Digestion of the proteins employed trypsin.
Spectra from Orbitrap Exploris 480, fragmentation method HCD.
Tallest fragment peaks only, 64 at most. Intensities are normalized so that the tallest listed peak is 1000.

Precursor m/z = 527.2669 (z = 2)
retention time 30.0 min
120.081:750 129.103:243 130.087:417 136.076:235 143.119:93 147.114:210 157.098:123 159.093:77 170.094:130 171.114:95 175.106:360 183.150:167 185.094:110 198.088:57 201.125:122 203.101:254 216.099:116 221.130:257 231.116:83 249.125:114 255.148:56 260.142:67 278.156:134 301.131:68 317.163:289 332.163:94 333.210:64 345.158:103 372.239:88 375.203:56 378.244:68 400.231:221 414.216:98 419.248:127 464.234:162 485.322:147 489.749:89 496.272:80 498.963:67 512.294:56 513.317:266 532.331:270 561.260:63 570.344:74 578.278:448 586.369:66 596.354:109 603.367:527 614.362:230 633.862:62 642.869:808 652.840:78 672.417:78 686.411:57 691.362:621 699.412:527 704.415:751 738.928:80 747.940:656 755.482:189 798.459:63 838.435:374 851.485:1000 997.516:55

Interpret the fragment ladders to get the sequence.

The precursor at m/z 527.2669, charge 2+, has a neutral mass of 1052.519 Da.

The y ions, taken from the C-terminus, build up from water plus a proton (19.018):
y1 147.114: +128.096 = K
y2 278.156: +131.042 = M
y3 464.234: +186.078 = W
y4 578.278: +114.044 = N
y5 691.362: +113.084 = L/I
y6 838.435: +147.073 = F
From the final y ion to the whole peptide (MH+): 215.09 = maybe N + T, or Q + S; order not shown

That gives (215.09 Da)FLNWMK; these steps do not settle the rest. I and L are not distinguished.

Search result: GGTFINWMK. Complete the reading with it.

215.09 Da is GGT, whose residues add up to 215.091.
Calculated mass 1052.511 Da; observed 1052.519 Da.

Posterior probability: 99%
Interpreted peaks: 147.11 [y1], 278.16 [y2], 464.23 [y3], 578.28 [y4], 691.36 [y5], 838.44 [y6], 216.10 [b3], 129.10 [y1-H2O], 130.09 [y1-NH3], 260.14 [y2-H2O], 489.75 [y8-H2O²⁺], 198.09 [b3-H2O], 345.16 [b4-H2O], 375.20 [internal-FIN], 414.22 [internal-INW], 120.08 [imm F], 159.09 [imm W]
Probable co-eluting peptide: TTFTALMLR, charge 2, m/z 527.29; its peaks: 419.25 [y3], 532.33 [y4], 603.37 [y5], 704.42 [y6], 851.49 [y7]